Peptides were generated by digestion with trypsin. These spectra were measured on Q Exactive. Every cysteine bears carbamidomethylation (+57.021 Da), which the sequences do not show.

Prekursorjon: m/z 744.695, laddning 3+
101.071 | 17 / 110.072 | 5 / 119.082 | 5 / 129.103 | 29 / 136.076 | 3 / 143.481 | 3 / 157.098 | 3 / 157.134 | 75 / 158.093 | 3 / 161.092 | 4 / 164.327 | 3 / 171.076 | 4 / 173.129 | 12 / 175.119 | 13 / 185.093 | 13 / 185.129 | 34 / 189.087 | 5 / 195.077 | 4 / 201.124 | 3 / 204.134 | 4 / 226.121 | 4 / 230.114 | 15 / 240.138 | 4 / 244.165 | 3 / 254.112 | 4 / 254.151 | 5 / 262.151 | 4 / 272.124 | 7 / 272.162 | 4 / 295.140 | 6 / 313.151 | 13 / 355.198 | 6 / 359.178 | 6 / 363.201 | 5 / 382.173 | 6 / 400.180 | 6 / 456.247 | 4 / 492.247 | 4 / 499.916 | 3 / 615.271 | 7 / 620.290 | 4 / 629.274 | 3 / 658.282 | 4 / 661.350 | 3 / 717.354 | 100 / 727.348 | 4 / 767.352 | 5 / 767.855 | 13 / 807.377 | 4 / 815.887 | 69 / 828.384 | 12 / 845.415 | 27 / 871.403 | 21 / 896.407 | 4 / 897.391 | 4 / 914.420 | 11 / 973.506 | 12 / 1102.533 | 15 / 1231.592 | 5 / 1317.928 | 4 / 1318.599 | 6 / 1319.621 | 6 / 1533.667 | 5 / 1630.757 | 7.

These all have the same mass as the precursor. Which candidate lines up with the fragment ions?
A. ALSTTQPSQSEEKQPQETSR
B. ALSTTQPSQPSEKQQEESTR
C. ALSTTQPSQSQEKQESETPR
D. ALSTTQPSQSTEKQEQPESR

ALSTTQPSQSEEKQPQETSR, option A. Per candidate, the matched b and y ions number 17 for A, 9 for B, 8 for C and 10 for D.

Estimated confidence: 0.99
Labelled peaks: 101.071 -> immonium Q, 157.098 -> int. PS-CO, 157.134 -> a2, 158.093 -> y1-NH3, 161.092 -> int. ST-CO, 171.076 -> int. ST-H2O, 173.129 -> int. LS-CO, 175.119 -> y1, 185.093 -> int. PS, 185.129 -> b2, 189.087 -> int. ST, 201.124 -> int. LS, 230.114 -> int. TQ, 244.165 -> a3, 254.151 -> b3-H2O, 262.151 -> y2, 272.162 -> b3, 295.140 -> int. QPS-H2O, 313.151 -> int. QPS, 355.198 -> b4-H2O, 359.178 -> y6²⁺, 363.201 -> y3, 400.180 -> int. PSQS, 456.247 -> b5-H2O, 492.247 -> y4, 620.290 -> y5, 717.354 -> y6, 767.352 -> y13²⁺, 807.377 -> y14-NH3²⁺, 815.887 -> y14²⁺, 828.384 -> y7-NH3, 845.415 -> y7, 871.403 -> y15-NH3²⁺, 973.506 -> y8, 1102.533 -> y9, 1231.592 -> y10, 1318.599 -> y11, 1630.757 -> y14